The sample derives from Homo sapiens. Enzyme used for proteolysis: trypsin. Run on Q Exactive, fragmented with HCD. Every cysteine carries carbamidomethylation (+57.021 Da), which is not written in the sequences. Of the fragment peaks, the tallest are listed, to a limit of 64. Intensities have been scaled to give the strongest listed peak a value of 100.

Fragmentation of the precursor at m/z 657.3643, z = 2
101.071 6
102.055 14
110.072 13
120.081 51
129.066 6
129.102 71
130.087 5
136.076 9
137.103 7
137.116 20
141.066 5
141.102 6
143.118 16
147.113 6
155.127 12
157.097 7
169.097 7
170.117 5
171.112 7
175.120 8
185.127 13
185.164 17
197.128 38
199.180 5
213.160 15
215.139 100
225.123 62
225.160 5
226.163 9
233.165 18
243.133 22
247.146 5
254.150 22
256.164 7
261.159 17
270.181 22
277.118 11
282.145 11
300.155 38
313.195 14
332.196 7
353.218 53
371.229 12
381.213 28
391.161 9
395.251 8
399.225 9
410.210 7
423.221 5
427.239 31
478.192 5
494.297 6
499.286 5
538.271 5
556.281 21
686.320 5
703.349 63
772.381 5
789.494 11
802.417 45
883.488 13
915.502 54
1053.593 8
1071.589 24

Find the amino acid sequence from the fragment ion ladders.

The neutral mass is 1312.714 Da for the 2+ precursor at m/z 657.3643.

In the y series, reading runs from the C-terminus and begins at water plus a proton (19.018):
y1 155.127: +136.109 = K(+8.01)
y2 226.163: +71.036 = A
y3 313.195: +87.032 = S
y4 427.239: +114.044 = N
y5 556.281: +129.042 = E
y6 703.349: +147.068 = F
y7 802.417: +99.068 = V
y8 915.502: +113.085 = L/I
y? 1071.589: +156.087 = a gap that fits R, or G + V (order open)
The last y ion falls 242.13 short of MH+, which corresponds to a gap that fits E + L/I, or K + N (order open)

Starting from a proton (1.007), the b series reads from the N-terminus:
b2 243.133: +242.126 = a gap that fits E + L/I, or K + N (order open)
b3 300.155: +57.022 = G
b4 399.225: +99.070 = V

Together the steps give [242.126]GVLVFENSAK[+8.0142], with each open stretch written as its mass. Leu and Ile weigh the same, so both are written L.

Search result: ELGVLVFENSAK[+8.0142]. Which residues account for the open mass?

242.126 Da is EL, whose residues add up to 242.127.
The whole peptide comes to 1312.712 Da, against 1312.714 measured.

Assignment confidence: 99%
What each peak is:
155.127: y1 +K[+8.0142]
226.163: y2 +A
313.195: y3 +S
427.239: y4 +N
556.281: y5 +E
703.349: y6 +F
802.417: y7 +V
915.502: y8 +L
1071.589: y10 +GV
243.133: b2 +EL
300.155: b3 +G
399.225: b4 +V
137.116: y1-H2O
410.210: y4-NH3
538.271: y5-H2O
686.320: y6-NH3
225.123: b2-H2O
282.145: b3-H2O
381.213: b4-H2O
494.297: b5-H2O
102.055: a1
215.139: a2
371.229: a4
129.102: internal-GV-CO
143.118: internal-LG-CO
157.097: internal-GV
171.112: internal-LG
185.164: internal-VL-CO
213.160: internal-VL
247.146: internal-VF
270.181: internal-LGV
277.118: internal-FE
391.161: internal-FEN
478.192: internal-FENS
120.081: imm(F)